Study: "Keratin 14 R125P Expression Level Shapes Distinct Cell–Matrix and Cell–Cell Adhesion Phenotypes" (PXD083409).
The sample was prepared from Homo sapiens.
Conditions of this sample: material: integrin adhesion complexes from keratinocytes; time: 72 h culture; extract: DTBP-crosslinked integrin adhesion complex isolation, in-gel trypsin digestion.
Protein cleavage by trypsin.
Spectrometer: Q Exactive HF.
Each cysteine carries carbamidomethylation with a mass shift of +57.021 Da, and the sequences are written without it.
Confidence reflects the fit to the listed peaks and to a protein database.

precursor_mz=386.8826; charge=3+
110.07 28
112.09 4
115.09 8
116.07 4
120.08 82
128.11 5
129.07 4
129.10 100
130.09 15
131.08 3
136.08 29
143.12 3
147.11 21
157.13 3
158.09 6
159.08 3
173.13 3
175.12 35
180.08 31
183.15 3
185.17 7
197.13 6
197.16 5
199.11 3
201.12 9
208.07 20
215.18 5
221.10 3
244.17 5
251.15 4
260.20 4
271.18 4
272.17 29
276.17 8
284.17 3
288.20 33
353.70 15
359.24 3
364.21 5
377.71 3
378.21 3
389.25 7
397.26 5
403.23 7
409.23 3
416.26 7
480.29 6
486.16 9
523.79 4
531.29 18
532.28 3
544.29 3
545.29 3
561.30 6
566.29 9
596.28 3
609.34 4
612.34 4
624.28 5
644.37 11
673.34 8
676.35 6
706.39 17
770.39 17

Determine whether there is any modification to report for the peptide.
Yes, it is modified: oxidation on M6.

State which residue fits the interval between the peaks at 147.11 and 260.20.
The spacing of 113.09 matches leucine or isoleucine (L/I), whose residue mass is 113.08.

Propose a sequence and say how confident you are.
FKIPEM(+15.99)HLK (99%)

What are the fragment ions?
110.07 (imm(H)), 120.08 (imm(F)), 129.10 (y1-18), 130.09 (y1-17), 147.11 (y1), 260.20 (y2), 276.17 (b2), 389.25 (b3), 397.26 (y3), 480.29 (y4-64), 609.34 (y5-64), 624.28 (int PEM(+15.99)HL), 673.34 (y5), 706.39 (y6-64), 770.39 (y6)

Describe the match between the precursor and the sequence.
Computed m/z 386.8828, giving -0.6 ppm error.

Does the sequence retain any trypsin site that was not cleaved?
1, after K2.

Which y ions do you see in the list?
y1, y2, y3, y5 and y6.